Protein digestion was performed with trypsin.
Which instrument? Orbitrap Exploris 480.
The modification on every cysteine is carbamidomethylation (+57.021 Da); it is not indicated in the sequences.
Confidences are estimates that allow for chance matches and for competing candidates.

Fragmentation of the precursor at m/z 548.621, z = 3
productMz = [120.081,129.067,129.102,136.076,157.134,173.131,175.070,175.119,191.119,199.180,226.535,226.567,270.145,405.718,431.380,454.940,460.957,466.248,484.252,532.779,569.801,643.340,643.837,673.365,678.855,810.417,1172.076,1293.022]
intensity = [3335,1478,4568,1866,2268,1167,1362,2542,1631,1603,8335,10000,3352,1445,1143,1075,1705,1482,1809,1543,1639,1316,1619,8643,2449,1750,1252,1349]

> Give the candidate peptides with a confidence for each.
* SSLAFLNTHPATTQR: 0.99

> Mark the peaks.
y1: 175.119
y6: 673.365
y7: 810.417
y7(2+): 405.718
y10(2+): 569.801
y11(2+): 643.340
y12(2+): 678.855
b2: 175.070
b3-18: 270.145
Imm-F: 120.081
y11(2+) iso1: 643.837